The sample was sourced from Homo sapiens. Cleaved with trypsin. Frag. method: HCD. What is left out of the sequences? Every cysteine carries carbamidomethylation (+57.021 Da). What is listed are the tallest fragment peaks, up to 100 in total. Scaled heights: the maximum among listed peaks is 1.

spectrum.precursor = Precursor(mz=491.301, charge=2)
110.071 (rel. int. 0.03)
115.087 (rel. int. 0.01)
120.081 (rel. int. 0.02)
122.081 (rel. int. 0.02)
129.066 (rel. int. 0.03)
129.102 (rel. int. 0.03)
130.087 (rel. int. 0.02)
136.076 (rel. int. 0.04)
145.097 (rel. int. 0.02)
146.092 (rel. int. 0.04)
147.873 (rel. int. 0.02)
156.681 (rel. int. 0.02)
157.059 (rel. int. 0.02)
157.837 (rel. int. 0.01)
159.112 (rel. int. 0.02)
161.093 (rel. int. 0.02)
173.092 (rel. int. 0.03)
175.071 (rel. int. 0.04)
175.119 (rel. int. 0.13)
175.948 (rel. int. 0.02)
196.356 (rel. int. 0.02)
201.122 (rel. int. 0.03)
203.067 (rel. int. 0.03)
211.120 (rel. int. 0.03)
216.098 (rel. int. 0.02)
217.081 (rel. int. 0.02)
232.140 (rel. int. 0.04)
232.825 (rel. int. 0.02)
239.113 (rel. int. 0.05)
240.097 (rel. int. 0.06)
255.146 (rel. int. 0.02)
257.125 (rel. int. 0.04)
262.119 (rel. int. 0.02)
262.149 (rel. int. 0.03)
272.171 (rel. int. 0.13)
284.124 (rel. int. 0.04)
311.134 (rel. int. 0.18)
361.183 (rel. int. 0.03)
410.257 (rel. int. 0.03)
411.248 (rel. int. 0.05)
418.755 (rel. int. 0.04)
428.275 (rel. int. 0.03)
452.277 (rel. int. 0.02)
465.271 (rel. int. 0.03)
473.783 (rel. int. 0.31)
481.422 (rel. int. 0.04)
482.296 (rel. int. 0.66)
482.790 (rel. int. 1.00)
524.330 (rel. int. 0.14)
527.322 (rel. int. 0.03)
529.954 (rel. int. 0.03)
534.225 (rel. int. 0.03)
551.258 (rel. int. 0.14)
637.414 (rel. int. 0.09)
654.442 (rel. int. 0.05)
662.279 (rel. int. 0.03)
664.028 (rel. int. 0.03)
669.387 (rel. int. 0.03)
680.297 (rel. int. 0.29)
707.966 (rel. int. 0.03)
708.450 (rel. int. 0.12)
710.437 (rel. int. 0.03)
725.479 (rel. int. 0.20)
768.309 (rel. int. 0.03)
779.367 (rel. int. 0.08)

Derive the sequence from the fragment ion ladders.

The 2+ precursor ion, m/z 491.301, has neutral mass 980.587 Da.

Here is the y series, read from the C-terminus and starting from water plus a proton (19.018):
y1 175.119: +156.101 = R
y2 272.171: +97.052 = P
y3 428.275: +156.104 = R
y5 654.442: +226.167 = a gap consistent with L/I + L/I
y6 725.479: +71.037 = A
From: last y ion; to: whole peptide (MH+); difference: 256.12 = a gap consistent with Q + Q

The b-ion series, read from the N-terminus, with a start of 1.007 (one proton):
b2 257.125: +256.118 = a gap consistent with Q + Q
b? 710.437: +453.312 = an open gap
Gap from the last b ion to MH+ - H2O: 253.15 = perhaps P + R (order unknown)

Result: [gap 256.118]A[gap 226.167]RPR, incomplete where a mass is shown.

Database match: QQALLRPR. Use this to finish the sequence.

256.118: QQ, 256.117 by calculation
226.167: LL, 226.168 by calculation
Whole peptide: calculated 980.588 Da, measured 980.587.

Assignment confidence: 98%
Annotated peaks:
175.119 y1
239.113 b2-H2O
240.097 b2-NH3
255.146 y2-NH3
257.125 b2
272.171 y2
311.134 b3-NH3
411.248 y3-NH3
418.755 y7-NH3++
428.275 y3
482.296 parent-H2O++
482.790 parent-NH3++
524.330 y4-NH3
637.414 y5-NH3
654.442 y5
708.450 y6-NH3
710.437 b6
725.479 y6